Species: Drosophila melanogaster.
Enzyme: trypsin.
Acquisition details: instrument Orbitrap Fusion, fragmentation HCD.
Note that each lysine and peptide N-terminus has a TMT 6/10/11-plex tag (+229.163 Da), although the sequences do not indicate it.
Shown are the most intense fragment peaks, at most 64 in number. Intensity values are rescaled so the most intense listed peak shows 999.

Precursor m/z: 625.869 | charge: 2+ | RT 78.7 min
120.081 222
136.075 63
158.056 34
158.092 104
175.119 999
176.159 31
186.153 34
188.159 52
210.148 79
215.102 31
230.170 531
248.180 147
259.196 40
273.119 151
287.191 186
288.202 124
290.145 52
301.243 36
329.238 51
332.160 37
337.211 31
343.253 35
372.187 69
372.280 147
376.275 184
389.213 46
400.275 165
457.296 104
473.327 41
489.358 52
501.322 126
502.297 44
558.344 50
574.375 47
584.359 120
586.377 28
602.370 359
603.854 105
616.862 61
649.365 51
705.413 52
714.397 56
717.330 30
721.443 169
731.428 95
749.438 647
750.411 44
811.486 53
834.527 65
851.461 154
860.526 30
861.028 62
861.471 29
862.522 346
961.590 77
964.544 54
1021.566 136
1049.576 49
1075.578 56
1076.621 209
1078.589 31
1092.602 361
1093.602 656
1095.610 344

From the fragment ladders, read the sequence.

A precursor at m/z 625.869 with charge 2+ means a neutral mass of 1249.723 Da.

y ions, from the C-terminus, starting at water plus a proton (19.018):
y1 175.119: +156.101 = R
y2 290.145: +115.026 = D
y3 389.213: +99.068 = V
y4 502.297: +113.084 = L/I
y5 649.365: +147.068 = F
y6 750.411: +101.046 = T
y7 851.461: +101.050 = T
y8 964.544: +113.083 = L/I
Delta (MH+ - last y): 286.19 = G with the terminal +229.16

With a proton (1.007) as the starting point, the b ladder from the N-terminus reads:
b1 287.191: +286.184 = G with the terminal +229.16
b2 400.275: +113.084 = L/I
b3 501.322: +101.047 = T
b4 602.370: +101.048 = T
b5 749.438: +147.068 = F
b6 862.522: +113.084 = L/I
b7 961.590: +99.068 = V
b8 1076.621: +115.031 = D
Final b -> MH+ less water: 156.10 = R

GITTFIVDR matches; calculated mass 1249.723 Da. The masses do not tell L from I, so that choice is not read from the ladders.

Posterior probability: 99%
Labelled peaks: y1 (175.119), y2 (290.145), y3 (389.213), y4 (502.297), y5 (649.365), y6 (750.411), y7 (851.461), y8 (964.544), b1 (287.191), b2 (400.275), b3 (501.322), b4 (602.370), b5 (749.438), b6 (862.522), b7 (961.590), b8 (1076.621), y1-NH3 (158.092), y2-NH3 (273.119), y3-NH3 (372.187), b4-H2O (584.359), b5-H2O (731.428), a1 (259.196), a2 (372.280), a3 (473.327), a4 (574.375), a5 (721.443), a6 (834.527), p-H2O++ (616.862), internal VD (215.102), imm F (120.081), intact tag (230.170)